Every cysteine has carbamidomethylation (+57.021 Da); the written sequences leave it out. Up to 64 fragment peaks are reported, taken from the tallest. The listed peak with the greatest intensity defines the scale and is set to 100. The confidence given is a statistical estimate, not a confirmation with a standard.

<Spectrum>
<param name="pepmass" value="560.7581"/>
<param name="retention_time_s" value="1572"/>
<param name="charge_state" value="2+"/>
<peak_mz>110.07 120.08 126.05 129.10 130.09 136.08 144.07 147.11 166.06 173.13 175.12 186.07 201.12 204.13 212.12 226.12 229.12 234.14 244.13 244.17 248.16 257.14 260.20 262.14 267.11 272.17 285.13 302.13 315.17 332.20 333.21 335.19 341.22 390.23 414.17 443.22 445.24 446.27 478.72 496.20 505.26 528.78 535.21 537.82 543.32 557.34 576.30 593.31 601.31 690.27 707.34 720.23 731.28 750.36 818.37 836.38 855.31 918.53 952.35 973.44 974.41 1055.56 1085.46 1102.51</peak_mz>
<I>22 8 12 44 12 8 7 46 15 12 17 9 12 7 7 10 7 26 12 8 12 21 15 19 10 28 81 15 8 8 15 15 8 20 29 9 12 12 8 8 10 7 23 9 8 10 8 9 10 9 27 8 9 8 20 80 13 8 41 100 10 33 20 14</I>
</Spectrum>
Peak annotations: 147.11 (y1+ +K), 262.14 (y2+ +D), 390.23 (y3+ +K), 505.26 (y4+ +D), 576.30 (y5+ +A), 707.34 (y6+ +M), 836.38 (y7+ +E), 973.44 (y8+ +H), 285.13 (b2+ +FH), 414.17 (b3+ +E), 731.28 (b6+ +MAD), 974.41 (b8+ +KD), 129.10 (y1-H2O+), 130.09 (y1-NH3+), 244.13 (y2-H2O+), 818.37 (y7-H2O+), 478.72 (y8-NH3++), 257.14 (a2+), 267.11 (internal HE), 315.17 (internal ADK), 120.08 (immonium F)
Best hit: FHEMADKDK
Estimated confidence: 99%
Modifications: none
Monoisotopic mass: 1119.5019 Da
Precursor error: -0.2 ppm
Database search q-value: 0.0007
Residues whose order the peaks leave open: none

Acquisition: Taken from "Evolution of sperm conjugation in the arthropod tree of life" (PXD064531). Conditions of this sample: organism: Lepyronia quadrangularis; material: spermatostyles (pooled from several males); extract: SDS-PAGE gel slice, in-gel tryptic digest; fraction: gel slice 3. Peptides were produced with trypsin as the protease. The data come from Orbitrap Fusion Lumos.